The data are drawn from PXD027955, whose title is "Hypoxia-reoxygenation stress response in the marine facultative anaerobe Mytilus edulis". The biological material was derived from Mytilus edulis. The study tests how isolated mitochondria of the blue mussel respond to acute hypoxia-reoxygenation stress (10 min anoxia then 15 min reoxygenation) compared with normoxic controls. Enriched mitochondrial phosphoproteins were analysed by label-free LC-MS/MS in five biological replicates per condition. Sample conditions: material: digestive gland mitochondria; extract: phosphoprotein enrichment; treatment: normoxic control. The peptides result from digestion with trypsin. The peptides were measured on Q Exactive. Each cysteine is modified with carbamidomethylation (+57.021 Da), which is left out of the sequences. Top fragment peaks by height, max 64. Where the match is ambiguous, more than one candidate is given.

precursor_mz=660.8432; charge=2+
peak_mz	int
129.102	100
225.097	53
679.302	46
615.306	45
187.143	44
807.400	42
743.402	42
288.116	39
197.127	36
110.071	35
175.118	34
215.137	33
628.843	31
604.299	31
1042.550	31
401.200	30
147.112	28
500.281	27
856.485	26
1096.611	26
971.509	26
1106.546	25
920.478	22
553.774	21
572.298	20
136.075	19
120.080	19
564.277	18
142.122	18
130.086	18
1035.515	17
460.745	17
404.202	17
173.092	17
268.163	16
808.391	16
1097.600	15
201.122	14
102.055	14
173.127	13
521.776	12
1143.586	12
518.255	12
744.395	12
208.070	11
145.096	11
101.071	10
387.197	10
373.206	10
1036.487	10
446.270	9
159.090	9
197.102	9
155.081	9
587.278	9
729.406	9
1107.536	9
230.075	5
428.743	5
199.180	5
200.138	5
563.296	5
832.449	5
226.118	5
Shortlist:
- ITADLKDIM(ox)ER 0.99
Mods: oxidation on M9; Formula: C55H97N15O20S; Monoisotopic mass: 1319.6755 Da; Mass error: -2.8 ppm; Backbone bonds with an ion: 8 of 10; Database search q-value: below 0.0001; Organism: Mytilus edulis; Observed mass: 1319.672 Da; Residues the ladder does not order: I8-E10
Annotation: 679.30: y5, 615.31: y5-CH4SO, 187.14: a2, 807.40: y6, 743.40: y6-CH4SO, 288.12: internal TAD, 197.13: b2-H2O, 175.12: y1, 215.14: b2, 628.84: p-CH4SO++, 604.30: y10++, 1042.55: y9-CH4SO, 401.20: b4, 500.28: y4-CH4SO, 856.49: y7-CH4SO, 971.51: y8-CH4SO, 1106.55: y9, 920.48: y7, 553.77: y9++, 572.30: y10-CH4SO++, 564.28: y4, 1035.52: y8, 460.75: y7++, 404.20: y6++, 268.16: b3-H2O, 102.06: immonium E, 521.78: y9-CH4SO++, 1143.59: y10-CH4SO, 518.26: y8++, 387.20: y3-CH4SO, 373.21: a4, 428.74: y7-CH4SO++